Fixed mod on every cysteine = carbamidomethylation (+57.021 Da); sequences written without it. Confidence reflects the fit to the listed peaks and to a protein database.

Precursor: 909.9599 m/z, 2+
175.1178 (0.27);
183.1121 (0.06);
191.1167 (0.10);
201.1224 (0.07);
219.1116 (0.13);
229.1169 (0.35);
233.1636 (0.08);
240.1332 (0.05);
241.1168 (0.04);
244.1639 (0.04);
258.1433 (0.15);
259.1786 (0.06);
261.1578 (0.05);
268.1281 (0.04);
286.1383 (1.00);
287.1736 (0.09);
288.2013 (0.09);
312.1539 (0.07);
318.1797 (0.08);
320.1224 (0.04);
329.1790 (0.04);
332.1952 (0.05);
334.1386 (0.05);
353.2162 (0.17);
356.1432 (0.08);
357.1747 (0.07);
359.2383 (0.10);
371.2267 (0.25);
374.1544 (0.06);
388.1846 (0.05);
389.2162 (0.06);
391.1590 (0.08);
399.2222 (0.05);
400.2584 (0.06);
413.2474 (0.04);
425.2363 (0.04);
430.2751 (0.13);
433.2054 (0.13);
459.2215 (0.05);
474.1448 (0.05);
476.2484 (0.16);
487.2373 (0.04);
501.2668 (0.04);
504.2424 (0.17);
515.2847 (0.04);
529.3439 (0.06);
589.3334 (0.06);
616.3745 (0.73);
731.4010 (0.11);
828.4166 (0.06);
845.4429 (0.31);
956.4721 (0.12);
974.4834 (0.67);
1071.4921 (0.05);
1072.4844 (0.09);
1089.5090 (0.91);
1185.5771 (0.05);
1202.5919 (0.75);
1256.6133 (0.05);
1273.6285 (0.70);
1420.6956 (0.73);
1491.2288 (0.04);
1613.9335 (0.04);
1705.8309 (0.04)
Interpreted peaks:
y1 +R: 175.1178
y2 +L: 288.2013
y3 +A: 359.2383
y4 +A: 430.2751
y5 +V: 529.3439
y6 +S: 616.3745
y7 +D: 731.4010
y10 +DEN: 1089.5090
y11 +L: 1202.5919
y12 +A: 1273.6285
y13 +F: 1420.6956
y16 +DGI: 1705.8309
b2 +ID: 229.1169
b3 +G: 286.1383
b4 +I: 399.2222
b8: 845.4429
b9 +E: 974.4834
y4-NH3: 413.2474
y8-NH3: 828.4166
y10-NH3: 1072.4844
y11-NH3: 1185.5771
y12-NH3: 1256.6133
b3-H2O: 268.1281
b9-H2O: 956.4721
b10-NH3: 1071.4921
a2: 201.1224
a3: 258.1433
a4: 371.2267
internal FA-CO: 191.1167
internal FA: 219.1116
internal IF-CO: 233.1636
internal IF: 261.1578
internal GIF: 318.1797
internal SVAA: 329.1790
internal IFA: 332.1952
internal GIFA: 389.2162
internal DGIF: 433.2054
internal DEND: 474.1448
Rank 1: IDGIFALDENDSVAALR (prob. 99%)
Modifications: none
Chemical formula: C79H127N21O28
Monoisotopic mass: 1817.9159 Da
Precursor mass error: -5.9 ppm
Backbone bonds with an ion: 16 of 16
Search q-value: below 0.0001
Source protein: Transcriptional regulator, LacI family (Fjoh_1615, A5FJH4)
Location: 243-259

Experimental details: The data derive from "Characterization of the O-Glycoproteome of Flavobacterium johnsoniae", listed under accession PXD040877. Sampled organism(s): Flavobacterium johnsoniae UW101. Conditions of this sample: strain: UW101; material: soluble fraction; extract: SDS-PAGE gel bands, trypsin digest. Proteolytic enzyme: trypsin. Mass spectrometer: Orbitrap Fusion Lumos.